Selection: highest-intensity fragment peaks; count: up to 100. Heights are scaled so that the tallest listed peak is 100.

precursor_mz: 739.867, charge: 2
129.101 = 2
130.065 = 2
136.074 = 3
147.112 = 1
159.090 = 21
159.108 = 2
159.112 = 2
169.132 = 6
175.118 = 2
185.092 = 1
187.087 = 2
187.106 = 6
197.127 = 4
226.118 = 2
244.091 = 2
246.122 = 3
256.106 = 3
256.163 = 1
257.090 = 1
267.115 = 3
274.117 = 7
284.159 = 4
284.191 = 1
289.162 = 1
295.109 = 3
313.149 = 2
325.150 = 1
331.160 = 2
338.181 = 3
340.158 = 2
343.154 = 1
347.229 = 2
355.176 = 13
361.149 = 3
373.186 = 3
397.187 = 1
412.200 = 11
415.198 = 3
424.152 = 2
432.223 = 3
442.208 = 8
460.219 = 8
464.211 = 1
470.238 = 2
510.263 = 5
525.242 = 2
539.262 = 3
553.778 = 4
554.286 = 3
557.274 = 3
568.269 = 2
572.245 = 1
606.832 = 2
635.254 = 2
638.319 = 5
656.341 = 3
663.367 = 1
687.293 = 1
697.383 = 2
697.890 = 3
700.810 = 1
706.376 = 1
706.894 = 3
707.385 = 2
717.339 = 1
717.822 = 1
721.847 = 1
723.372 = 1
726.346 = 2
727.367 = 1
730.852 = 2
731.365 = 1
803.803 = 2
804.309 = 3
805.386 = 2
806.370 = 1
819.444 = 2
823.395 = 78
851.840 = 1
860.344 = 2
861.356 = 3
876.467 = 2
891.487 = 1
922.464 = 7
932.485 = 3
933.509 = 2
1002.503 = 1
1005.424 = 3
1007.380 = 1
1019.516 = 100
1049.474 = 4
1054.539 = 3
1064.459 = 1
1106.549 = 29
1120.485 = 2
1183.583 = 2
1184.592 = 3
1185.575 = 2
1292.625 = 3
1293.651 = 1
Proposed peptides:
1. VSWSPVPSATEYR, 99%
Formula: C67H99N17O21; Monoisotopic mass: 1477.7201 Da; Matched intensity: 75%; Bonds covered: 9 of 12; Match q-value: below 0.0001; Protein: Collagen alpha-1(VII) chain (COL7A1, A0A8D1EJ20); Position in protein: 526-538; Neutral mass: 1477.719 Da; Order not shown by the fragments: V1-S2, S8-A9, T10-E11
Labelled peaks: imm(Y) (136.074) | imm(W) (159.090) | a2 (159.112) | int. PV-CO (169.132) | y1 (175.118) | int. SP (185.092) | b2 (187.106) | int. PV (197.127) | int. SW-CO (246.122) | int. SW-H2O (256.106) | int. SW (274.117) | int. SPV (284.159) | y2 (338.181) | b3-H2O (355.176) | int. SWS (361.149) | b3 (373.186) | y7++ (412.200) | a4 (432.223) | b4-H2O (442.208) | b4 (460.219) | int. WSPV (470.238) | y9++ (510.263) | b5-H2O (539.262) | y10++ (553.778) | b5 (557.274) | y4 (568.269) | b6 (656.341) | y6 (726.346) | parent-H2O++ (730.852) | parent-NH3++ (731.365) | y7-H2O (805.386) | y7-NH3 (806.370) | y7 (823.395) | y8 (922.464) | y9-NH3 (1002.503) | y9 (1019.516) | y10 (1106.549) | y11 (1292.625)

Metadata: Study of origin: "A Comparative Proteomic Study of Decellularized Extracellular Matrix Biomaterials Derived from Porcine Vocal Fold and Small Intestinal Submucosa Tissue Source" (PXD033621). The origin of the sample is Sus scrofa. Recorded for this sample: material: vocal fold; treatment: decellularized. The digesting enzyme was trypsin. Note that the instrument was Orbitrap Fusion.